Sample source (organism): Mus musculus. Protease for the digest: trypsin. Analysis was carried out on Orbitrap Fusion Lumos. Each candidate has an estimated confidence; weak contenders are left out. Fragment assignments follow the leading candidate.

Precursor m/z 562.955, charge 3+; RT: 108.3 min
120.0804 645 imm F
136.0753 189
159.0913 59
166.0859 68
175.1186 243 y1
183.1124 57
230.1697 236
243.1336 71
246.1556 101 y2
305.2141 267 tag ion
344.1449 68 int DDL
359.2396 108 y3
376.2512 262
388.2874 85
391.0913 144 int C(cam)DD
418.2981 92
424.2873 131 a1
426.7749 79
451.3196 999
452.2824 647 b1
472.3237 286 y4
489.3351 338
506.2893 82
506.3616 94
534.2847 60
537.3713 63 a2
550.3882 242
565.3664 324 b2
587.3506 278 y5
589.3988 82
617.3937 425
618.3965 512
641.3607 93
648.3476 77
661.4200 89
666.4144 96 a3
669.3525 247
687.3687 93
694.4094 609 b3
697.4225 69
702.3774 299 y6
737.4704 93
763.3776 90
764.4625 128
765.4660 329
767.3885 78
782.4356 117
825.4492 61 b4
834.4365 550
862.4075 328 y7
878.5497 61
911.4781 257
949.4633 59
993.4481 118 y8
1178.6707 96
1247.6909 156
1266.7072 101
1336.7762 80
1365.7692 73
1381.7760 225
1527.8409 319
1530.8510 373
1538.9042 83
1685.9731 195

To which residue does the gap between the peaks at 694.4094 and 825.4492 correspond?
Difference 131.0398, in line with methionine (M) (residue mass 131.0405).

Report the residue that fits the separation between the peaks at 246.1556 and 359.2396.
gap=113.0840; residue=leucine or isoleucine (L/I); residue mass=113.0841

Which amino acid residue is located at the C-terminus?
It is arginine (R).

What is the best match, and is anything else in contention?
(tmtpro)-FLEMC(cam)DDLLAR
Confidence in the match: 99%

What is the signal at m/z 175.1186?
The m/z 175.1186 peak is y1, meaning the last residue (R), charge 1+.

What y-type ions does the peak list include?
y1, y2, y3, y4, y5, y6, y7 and y8.